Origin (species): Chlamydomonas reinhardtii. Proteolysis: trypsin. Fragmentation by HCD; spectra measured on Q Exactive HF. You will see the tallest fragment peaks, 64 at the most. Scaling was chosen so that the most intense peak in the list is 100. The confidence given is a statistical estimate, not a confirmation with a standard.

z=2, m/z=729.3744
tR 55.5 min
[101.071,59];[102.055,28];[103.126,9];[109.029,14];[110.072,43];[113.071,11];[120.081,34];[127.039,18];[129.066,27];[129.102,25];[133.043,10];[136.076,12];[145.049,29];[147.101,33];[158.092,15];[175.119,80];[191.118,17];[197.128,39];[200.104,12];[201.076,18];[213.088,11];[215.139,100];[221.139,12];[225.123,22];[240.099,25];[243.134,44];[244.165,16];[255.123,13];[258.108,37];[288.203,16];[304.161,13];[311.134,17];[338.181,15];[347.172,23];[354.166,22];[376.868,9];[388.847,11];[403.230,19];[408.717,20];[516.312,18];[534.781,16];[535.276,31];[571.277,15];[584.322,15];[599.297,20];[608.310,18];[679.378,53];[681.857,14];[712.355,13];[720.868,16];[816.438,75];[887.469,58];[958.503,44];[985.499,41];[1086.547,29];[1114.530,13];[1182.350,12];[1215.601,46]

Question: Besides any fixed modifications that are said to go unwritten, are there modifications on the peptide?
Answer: No.

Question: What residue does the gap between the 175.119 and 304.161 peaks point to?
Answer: Spacing 129.042 -> glutamate (E), residue mass 129.043.

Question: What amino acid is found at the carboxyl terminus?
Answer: R, arginine.

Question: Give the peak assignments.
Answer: 101.071 [immonium Q]; 102.055 [a1]; 110.072 [immonium H]; 136.076 [immonium Y]; 158.092 [y1-17]; 175.119 [y1]; 200.104 [internal-QA]; 215.139 [a2]; 225.123 [b2-18]; 240.099 [internal-EQ-18]; 243.134 [b2]; 258.108 [internal-EQ]; 304.161 [y2]; 354.166 [b3-18]; 403.230 [y3]; 408.717 [y6^2]; 516.312 [y4]; 534.781 [y9-18^2]; 535.276 [y9-17^2]; 571.277 [b5]; 599.297 [y10-18^2]; 608.310 [y10^2]; 679.378 [y5]; 720.868 [parent-17^2]; 816.438 [y6]; 887.469 [y7]; 958.503 [y8]; 1215.601 [y10]

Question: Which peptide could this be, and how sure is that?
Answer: EIEQAAHYIVER
Estimated confidence: secure

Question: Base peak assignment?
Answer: The ion at m/z 215.139 is a2, corresponding to the first 2 residues (EI), charge 1+, minus CO.

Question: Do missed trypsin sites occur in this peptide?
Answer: No.